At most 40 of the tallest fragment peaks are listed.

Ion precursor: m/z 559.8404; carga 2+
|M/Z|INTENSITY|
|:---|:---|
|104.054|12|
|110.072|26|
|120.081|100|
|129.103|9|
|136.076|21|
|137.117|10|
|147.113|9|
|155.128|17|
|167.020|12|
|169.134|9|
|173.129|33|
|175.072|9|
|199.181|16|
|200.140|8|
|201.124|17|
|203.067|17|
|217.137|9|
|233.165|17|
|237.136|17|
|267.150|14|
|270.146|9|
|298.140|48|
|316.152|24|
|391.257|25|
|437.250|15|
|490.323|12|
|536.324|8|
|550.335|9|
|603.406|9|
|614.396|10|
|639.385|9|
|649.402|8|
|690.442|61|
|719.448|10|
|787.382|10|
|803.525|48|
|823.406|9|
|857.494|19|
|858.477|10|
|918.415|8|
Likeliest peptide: DSILSIVHVK[+8.0142], very strong, 99%
Molecular formula: C44[13C]6H87N11[15N]2O15 | Monoisotopic mass: 1117.6587 Da | Error: +6.8 ppm | Intensity explained: 43% | Bond coverage: 7 of 9 | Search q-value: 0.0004 | Protein: C-Jun-amino-terminal kinase-interacting protein 4 (SPAG9, O60271)
What each peak is:
110.072  H immonium
137.117  y1-H2O
155.128  y1
175.072  a2
203.067  b2
298.140  b3-H2O
316.152  b3
391.257  y3
437.250  internal SIVH
490.323  y4
603.406  y5
690.442  y6
803.525  y7

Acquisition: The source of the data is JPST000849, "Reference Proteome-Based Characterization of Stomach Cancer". Source organism: Homo sapiens. Recorded for this sample: strain: SNU-16; material: cells; health: stomach cancer; fraction: fraction 6. The protease used was trypsin. The instrument in this experiment was Q Exactive; ions were fragmented by HCD.